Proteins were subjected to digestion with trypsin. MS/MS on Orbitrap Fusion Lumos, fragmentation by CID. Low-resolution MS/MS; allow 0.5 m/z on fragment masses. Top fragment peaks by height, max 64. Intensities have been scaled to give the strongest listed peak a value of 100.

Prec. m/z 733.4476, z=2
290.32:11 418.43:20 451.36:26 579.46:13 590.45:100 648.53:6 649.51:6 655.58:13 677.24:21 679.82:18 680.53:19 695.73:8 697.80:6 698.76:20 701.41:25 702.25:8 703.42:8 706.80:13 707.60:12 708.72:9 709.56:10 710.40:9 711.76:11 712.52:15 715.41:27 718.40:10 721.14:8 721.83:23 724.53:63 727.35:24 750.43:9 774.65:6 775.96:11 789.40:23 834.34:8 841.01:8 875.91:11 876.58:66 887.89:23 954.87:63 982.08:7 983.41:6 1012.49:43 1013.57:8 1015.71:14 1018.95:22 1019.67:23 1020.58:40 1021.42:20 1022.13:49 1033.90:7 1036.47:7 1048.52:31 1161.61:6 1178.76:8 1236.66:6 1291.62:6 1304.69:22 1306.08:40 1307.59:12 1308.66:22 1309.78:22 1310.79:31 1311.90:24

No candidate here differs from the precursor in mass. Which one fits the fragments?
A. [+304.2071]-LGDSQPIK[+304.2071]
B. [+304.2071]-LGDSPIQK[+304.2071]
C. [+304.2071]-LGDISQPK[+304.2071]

B

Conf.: 98%
Fragment assignments: 451.36 y1+; 579.46 y2+; 789.40 y4+; 876.58 y5+; 1048.52 y7+; 418.43 b1+; 590.45 b3+; 677.24 b4+; 774.65 b5+; 1015.71 b7+; 649.51 a4+; 724.53 prec-H2O++